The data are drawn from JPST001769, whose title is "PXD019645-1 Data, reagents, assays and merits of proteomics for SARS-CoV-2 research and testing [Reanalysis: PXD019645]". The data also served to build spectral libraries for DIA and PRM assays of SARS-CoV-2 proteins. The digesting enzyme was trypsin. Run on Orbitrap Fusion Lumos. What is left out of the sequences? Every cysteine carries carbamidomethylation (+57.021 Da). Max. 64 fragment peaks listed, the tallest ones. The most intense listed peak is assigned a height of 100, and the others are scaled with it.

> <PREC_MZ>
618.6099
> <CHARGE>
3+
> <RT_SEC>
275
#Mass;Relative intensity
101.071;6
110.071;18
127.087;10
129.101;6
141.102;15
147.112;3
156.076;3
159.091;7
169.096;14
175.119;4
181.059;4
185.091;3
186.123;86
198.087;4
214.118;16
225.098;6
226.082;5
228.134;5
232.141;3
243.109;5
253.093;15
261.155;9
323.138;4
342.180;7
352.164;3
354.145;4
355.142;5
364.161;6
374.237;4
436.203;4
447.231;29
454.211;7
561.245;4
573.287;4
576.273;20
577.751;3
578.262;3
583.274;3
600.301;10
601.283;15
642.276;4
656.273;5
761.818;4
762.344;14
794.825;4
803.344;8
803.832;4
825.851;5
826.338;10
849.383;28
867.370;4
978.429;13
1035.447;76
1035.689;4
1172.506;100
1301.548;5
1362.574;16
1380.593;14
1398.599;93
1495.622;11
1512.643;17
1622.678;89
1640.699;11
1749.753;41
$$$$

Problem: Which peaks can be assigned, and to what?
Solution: 175.119 (y1 +R); 232.141 (y2 +G); 447.231 (y4 +SQ); 576.273 (y5 +E); 762.344 (y6 +W); 849.383 (y7 +S); 978.429 (y8 +E); 1035.447 (y9 +G); 1172.506 (y10 +H); 1301.548 (y11 +E); 1398.599 (y12 +P); 1512.643 (y13 +N); 1640.699 (y14 +Q); 214.118 (b2 +NV); 342.180 (b3 +Q); 1622.678 (b14); 577.751 (y10-H2O++); 642.276 (y11-H2O++); 1380.593 (y12-H2O); 1495.622 (y13-NH3); 186.123 (a2); 228.134 (int. VQ); 243.109 (int. QN); 364.161 (int. PEH); 101.071 (imm Q); 110.071 (imm H); 159.091 (imm W)

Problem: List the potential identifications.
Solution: NVQNPEHGESWESQGR [99%]